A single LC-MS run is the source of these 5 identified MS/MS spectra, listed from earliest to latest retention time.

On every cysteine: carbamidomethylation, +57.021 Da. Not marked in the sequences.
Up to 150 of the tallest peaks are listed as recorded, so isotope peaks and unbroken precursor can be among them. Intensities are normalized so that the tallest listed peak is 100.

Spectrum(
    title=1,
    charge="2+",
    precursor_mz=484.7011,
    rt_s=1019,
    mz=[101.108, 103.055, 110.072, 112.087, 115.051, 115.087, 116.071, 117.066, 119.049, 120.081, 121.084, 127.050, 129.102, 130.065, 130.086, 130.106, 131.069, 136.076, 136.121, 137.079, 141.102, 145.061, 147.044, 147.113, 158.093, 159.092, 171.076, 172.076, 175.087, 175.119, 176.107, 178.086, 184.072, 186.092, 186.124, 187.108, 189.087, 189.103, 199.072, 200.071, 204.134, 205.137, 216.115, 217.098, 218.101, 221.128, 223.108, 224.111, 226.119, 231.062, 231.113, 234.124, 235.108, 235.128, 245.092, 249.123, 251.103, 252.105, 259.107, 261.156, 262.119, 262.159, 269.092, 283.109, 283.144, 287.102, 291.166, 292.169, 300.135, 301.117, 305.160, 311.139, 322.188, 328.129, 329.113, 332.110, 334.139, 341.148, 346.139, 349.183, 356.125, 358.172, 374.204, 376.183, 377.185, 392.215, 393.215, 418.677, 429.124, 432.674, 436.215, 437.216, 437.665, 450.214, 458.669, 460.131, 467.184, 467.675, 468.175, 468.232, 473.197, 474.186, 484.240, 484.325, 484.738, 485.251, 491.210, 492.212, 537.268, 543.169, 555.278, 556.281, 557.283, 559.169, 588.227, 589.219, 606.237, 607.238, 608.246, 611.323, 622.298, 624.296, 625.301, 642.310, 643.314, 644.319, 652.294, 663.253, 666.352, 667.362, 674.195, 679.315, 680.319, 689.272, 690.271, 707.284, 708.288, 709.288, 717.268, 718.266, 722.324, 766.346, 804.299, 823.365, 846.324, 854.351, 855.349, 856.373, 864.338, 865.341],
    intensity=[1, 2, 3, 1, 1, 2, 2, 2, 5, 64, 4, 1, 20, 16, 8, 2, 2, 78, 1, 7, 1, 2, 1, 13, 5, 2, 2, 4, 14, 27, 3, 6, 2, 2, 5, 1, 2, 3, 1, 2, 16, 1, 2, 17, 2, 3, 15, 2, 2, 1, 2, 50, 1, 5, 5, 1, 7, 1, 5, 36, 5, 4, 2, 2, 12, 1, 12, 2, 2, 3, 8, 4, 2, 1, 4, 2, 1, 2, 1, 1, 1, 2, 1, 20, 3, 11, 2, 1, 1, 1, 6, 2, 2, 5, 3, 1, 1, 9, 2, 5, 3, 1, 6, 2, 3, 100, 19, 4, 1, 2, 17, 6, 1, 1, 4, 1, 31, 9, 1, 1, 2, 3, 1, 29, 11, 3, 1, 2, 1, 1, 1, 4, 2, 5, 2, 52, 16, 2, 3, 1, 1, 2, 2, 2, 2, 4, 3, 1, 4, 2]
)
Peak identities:
  101.11 imm(K)
  115.05 internal GG
  120.08 imm(F)
  121.08 imm(F) isotope
  129.10 y1-H2O
  130.09 y1-NH3
  130.11 y1-H2O isotope
  147.11 y1
  186.12 y2-H2O
  187.11 y2-NH3
  204.13 y2
  205.14 y2 isotope
  221.13 internal FT-CO
  231.06 internal DD
  231.11 internal FT-H2O
  234.12 a2
  235.13 a2 isotope
  245.09 b2-NH3
  249.12 internal FT
  261.16 y3
  262.12 b2
  262.16 y3 isotope
  332.11 internal TDD
  346.14 b3-NH3
  358.17 y4-H2O
  376.18 y4
  377.19 y4 isotope
  418.68 y8-H2O 2+
  473.20 y5-H2O
  474.19 y5-NH3
  491.21 y5
  492.21 y5 isotope
  588.23 y6-H2O
  606.24 y6
  607.24 y6 isotope
  608.25 y6 2nd isotope
  689.27 y7-H2O
  690.27 y7-H2O isotope
  707.28 y7
  708.29 y7 isotope
  709.29 y7 2nd isotope
  854.35 y8
  855.35 y8 isotope
Best match: NFTDDDGGK 99%
PTMs: none
Elemental formula: C39H57N11O18
Precursor error: -0.7 ppm

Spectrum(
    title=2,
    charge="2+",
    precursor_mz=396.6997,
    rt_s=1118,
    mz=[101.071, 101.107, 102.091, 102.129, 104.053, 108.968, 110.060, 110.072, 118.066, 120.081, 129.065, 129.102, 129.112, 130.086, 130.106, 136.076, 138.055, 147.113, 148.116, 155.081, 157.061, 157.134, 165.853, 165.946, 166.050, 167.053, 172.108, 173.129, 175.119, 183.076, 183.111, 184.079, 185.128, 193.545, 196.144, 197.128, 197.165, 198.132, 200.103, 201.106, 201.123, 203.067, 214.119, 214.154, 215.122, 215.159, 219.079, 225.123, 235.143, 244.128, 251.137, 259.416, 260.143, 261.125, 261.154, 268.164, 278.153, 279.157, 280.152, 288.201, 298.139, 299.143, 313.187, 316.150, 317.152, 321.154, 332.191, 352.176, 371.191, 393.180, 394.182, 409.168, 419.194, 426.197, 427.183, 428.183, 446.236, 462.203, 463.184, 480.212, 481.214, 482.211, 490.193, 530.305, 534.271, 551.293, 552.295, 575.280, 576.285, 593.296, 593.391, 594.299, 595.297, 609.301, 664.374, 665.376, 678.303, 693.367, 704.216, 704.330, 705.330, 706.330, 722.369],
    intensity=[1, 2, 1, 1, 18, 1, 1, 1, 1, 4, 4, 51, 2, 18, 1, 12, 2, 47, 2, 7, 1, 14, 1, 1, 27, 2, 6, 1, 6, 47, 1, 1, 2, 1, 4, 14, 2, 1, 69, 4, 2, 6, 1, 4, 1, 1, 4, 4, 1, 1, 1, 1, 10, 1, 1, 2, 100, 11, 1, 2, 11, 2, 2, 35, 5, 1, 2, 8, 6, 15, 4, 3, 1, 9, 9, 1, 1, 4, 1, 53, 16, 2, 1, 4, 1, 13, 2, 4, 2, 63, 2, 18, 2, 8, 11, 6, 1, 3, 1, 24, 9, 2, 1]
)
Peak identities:
  101.07 imm(Q)
  101.11 imm(K)
  104.05 imm(M)
  129.10 y1-H2O
  130.09 y1-NH3
  130.11 y1-H2O isotope
  147.11 y1
  148.12 y1 isotope
  172.11 a2
  173.13 internal IS-CO
  183.08 b2-NH3
  183.11 internal IS-H2O
  184.08 b2-NH3 isotope
  200.10 b2
  201.11 b2 isotope
  201.12 internal IS
  203.07 internal SD
  260.14 y2-H2O
  261.13 y2-NH3
  278.15 y2
  279.16 y2 isotope
  298.14 internal ISD-H2O
  299.14 internal ISD-H2O isotope
  313.19 b3
  316.15 internal ISD
  317.15 internal ISD isotope
  352.18 y6-H2O 2+
  393.18 y3
  394.18 y3 isotope
  462.20 y4-H2O
  463.18 y4-NH3
  480.21 y4
  481.21 y4 isotope
  575.28 y5-H2O
  576.29 y5-H2O isotope
  593.30 y5
  594.30 y5 isotope
  595.30 y5 2nd isotope
  704.33 y6-NH3
  705.33 y6-NH3 isotope
  706.33 y6-NH3 2nd isotope
Best match: AQISDMK 99%
PTMs: none
Elemental formula: C32H57N9O12S
Precursor error: +0.1 ppm

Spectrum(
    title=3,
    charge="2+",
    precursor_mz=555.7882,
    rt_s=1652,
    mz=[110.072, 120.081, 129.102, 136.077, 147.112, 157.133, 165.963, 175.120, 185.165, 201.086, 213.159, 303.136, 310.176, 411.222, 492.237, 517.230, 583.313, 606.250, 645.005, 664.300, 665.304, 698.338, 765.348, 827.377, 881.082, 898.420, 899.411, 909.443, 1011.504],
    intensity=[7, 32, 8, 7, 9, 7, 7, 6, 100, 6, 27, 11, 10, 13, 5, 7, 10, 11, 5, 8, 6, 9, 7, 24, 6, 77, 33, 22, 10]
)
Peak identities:
  129.10 y1-H2O
  136.08 imm(Y)
  147.11 y1
  185.17 a2
  201.09 internal AE
  213.16 b2
  310.18 y2
  411.22 y3
  583.31 y5
  698.34 y6
  827.38 y7
  898.42 y8
  1011.50 y9
Best match: VLAEDTATYK 99%
PTMs: none
Elemental formula: C49H79N11O18
Precursor error: +1.3 ppm

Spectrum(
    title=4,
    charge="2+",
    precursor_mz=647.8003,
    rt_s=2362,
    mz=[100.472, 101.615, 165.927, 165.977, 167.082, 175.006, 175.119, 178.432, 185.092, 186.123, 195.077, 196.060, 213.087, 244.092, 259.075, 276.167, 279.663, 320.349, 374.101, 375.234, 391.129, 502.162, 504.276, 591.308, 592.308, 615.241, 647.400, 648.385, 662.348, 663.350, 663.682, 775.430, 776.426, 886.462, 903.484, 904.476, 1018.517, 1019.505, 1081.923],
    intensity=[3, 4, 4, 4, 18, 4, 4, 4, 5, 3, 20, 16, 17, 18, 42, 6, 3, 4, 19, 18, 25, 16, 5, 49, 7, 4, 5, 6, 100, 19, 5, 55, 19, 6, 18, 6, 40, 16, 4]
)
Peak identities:
  175.12 y1
  213.09 b2-CH4SO
  244.09 internal DQ
  259.08 b2-H2O
  276.17 y2
  374.10 b3-H2O
  375.23 y3
  391.13 internal M(ox)DQ
  502.16 b4-H2O
  504.28 y4
  591.31 y5
  592.31 y5 isotope
  615.24 b5-H2O
  662.35 y6
  663.35 y6 isotope
  775.43 y7
  886.46 y8-NH3
  903.48 y8
  1018.52 y9
Best match: EM(ox)DQLASEVTR 99%
PTMs: oxidation on M2
Elemental formula: C51H87N15O22S
Precursor error: -0.8 ppm

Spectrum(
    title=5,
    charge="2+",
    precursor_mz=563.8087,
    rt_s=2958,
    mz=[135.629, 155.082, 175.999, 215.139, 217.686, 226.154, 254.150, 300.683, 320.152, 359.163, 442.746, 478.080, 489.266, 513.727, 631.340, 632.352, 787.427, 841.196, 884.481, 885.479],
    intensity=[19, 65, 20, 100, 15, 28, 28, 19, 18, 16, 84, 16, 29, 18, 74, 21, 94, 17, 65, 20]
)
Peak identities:
  155.08 internal PG
  215.14 a2
  254.15 internal PGV
  442.75 y9 2+
  489.27 y4
  631.34 y6
  787.43 y8
  884.48 y9
  885.48 y9 isotope
Best match: ELPGVAALNDK 90%
PTMs: none
Elemental formula: C49H83N13O17
Precursor error: -0.1 ppm

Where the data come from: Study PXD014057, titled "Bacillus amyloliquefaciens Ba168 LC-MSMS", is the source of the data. Sample from Bacillus amyloliquefaciens. Conditions of this sample: strain: Ba168 (CGMCC 6462); material: culture supernatant proteins; medium: inorganic nitrogen medium (glucose, ammonium sulfate); time: 72 h; extract: ammonium sulfate precipitate, tryptic digest. Digest: trypsin. MS used: Q Exactive.